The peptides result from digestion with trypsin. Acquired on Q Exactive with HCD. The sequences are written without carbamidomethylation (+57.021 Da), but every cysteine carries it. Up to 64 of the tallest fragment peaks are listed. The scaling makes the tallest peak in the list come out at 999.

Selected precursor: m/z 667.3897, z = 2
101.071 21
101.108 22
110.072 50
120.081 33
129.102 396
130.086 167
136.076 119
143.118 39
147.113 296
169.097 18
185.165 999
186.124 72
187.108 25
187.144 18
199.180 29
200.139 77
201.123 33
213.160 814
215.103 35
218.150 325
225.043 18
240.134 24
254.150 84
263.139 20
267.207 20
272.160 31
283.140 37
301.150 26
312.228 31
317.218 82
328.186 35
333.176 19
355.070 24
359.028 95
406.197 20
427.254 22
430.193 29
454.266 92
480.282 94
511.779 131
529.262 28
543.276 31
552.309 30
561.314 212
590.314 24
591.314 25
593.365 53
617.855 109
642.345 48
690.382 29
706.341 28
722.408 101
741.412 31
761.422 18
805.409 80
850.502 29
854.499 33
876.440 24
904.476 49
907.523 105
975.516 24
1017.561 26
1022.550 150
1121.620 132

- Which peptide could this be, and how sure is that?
  VLVDGKEIYVAK
Certainty: secure

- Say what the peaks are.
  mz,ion
185.17,a2+
213.16,b2+
129.10,y1-H2O+
218.15,y2+
147.11,y1+
561.31,y10++
130.09,y1-NH3+
1022.55,y9+
1121.62,y10+
511.78,y9++
136.08,immonium Y
617.86,y11++
907.52,y8+
722.41,y6+
480.28,y4+
454.27,y8++
317.22,y3+
200.14,y2-H2O+
186.12,internal-GK
593.37,y5+
328.19,internal-LVD
215.10,internal-VD
854.50,b8+
201.12,y2-NH3+
741.41,b7+
312.23,b3+
552.31,y10-H2O++
850.50,y7+
430.19,internal-DGKE
1017.56,b9+
301.15,internal-DGK
187.11,internal-VD-CO
427.25,b4+
101.11,immonium K
263.14,internal-YV
406.20,internal-EIY

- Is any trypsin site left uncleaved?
  missed=1; after K6.

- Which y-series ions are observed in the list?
  y1, y2, y3, y4, y5, y6, y7, y8, y9, y10 and y11.

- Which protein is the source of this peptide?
  3-hydroxydecanoyl-[acyl-carrier-protein] dehydratase (fabA, B6ELS3), residues 148 to 159.